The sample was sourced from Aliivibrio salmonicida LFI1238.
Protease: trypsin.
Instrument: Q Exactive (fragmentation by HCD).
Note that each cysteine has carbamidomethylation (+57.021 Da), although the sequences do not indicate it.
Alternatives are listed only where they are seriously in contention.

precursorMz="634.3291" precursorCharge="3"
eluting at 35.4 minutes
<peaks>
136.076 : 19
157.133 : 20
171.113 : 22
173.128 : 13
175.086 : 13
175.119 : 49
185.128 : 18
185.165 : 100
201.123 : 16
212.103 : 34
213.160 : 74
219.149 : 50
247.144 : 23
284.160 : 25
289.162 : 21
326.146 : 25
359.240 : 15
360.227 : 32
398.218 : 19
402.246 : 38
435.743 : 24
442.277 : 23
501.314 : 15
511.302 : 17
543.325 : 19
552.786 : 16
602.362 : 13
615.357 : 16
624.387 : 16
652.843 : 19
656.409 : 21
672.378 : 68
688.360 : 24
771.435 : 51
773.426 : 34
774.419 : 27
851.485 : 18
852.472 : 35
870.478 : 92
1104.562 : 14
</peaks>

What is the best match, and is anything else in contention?
LVFVCSPNNPTGNVINR (99%)

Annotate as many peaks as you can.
{"y1": 175.119, "y2": 289.162, "y3": 402.246, "y4": 501.314, "y5": 615.357, "y6": 672.378, "y7": 773.426, "y8": 870.478, "y8^2": 435.743, "b2": 213.160, "b3": 360.227, "y8-18": 852.472, "a2": 185.165, "int. PN": 212.103, "int. VF-28": 219.149, "int. VF": 247.144, "int. PNN": 326.146}

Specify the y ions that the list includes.
y1, y2, y3, y4, y5, y6, y7 and y8.

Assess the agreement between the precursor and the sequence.
We calculate m/z 634.3281, so the error is +1.6 ppm.

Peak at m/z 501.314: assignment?
Ion: y4. m/z: 501.314. Corresponds to the last 4 residues (VINR), charge 1+.